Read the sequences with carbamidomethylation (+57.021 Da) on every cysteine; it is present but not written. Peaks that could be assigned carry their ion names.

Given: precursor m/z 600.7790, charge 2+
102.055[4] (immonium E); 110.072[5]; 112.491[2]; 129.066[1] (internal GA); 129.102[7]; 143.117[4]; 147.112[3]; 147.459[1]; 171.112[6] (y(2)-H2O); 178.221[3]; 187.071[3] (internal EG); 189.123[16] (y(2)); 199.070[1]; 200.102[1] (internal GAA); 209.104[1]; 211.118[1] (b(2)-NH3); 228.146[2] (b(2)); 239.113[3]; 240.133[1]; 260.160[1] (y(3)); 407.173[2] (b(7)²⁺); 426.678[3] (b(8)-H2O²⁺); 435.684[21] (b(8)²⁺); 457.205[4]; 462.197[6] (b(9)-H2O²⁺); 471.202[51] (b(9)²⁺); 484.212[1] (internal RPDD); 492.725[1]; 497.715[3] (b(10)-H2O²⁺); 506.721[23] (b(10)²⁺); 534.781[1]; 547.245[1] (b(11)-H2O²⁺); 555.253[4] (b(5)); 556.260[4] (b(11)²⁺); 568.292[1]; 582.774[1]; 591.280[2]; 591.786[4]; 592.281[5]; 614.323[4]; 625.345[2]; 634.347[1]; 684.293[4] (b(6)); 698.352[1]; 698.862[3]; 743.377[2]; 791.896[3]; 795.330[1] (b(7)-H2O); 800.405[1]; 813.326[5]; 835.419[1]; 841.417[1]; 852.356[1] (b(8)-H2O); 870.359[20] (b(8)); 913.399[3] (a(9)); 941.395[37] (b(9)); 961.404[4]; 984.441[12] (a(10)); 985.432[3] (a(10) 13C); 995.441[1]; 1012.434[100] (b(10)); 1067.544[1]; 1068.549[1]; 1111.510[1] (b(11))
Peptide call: ARPDDEEGAAVA
Posterior probability: 99%
Calculated monoisotopic mass: 1199.5418 Da; Precursor error: +1.3 ppm; Matched intensity: 80%; Cleavages seen: 8 of 11; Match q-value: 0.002; Neutral mass: 1199.543 Da; Order taken from the database: A1-R2, P3-D5

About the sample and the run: Synthetic tryptic peptide pools, 1 h LC gradient, Orbitrap Fusion Lumos, DDA with HCD, ion trap CID, ETD fragmentation methods. Recorded for this sample: run type: standard; material: synthetic tryptic peptide pool. Tandem mass spectra were obtained by HCD. The sample consists of synthetic peptides.